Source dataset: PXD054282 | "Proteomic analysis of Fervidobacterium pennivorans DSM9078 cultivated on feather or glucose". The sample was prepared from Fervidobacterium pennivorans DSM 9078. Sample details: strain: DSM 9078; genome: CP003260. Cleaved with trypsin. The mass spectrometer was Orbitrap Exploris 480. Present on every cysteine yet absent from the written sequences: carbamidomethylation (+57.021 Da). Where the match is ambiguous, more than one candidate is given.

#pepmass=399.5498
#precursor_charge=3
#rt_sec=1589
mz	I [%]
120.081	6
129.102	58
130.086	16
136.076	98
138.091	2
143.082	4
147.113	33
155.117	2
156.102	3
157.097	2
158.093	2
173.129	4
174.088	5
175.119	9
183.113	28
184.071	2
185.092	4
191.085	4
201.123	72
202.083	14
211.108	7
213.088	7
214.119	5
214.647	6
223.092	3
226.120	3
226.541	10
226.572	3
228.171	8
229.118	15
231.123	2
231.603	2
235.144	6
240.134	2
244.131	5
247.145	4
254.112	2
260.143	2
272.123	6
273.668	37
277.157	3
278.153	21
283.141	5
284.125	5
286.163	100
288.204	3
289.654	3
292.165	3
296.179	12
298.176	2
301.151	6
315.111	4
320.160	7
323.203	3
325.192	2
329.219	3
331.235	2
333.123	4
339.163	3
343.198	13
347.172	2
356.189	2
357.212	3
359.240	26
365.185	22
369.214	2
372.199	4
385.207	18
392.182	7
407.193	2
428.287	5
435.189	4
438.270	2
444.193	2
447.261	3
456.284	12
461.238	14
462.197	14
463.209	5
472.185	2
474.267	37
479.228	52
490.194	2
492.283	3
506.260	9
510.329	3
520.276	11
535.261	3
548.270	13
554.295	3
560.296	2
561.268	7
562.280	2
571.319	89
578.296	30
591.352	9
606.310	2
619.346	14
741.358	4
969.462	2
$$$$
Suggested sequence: VKDIYVNSMK
Confidence in the match: almost certain, 99%
Formula: C53H89N13O16S; Precursor error: +0.4 ppm; Bond coverage: 8 of 9; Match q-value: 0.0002; Precursor neutral mass: 1195.628 Da
What each peak is: y(1) at 147.113; y(2) at 278.153; y(3) at 365.185; y(4) at 479.228; y(5) at 578.296; y(5)++ at 289.654; y(6) at 741.358; y(8) at 969.462; b(2) at 228.171; b(3) at 343.198; b(4) at 456.284; b(5) at 619.346; y(1)-H2O at 129.102; y(1)-NH3 at 130.086; y(2)-H2O at 260.143; y(3)-H2O at 347.172; y(4)-NH3 at 462.197; y(4)-NH3++ at 231.603; y(5)-NH3 at 561.268; b(4)-H2O at 438.270; a(4) at 428.287; a(5) at 591.352; internal-VNS-H2O at 283.141; internal-VNS at 301.151; internal-NSM-H2O at 315.111; internal-NSM at 333.123; internal-KDI at 357.212; internal-DIY at 392.182; internal-KDIY at 520.276; Imm-Y at 136.076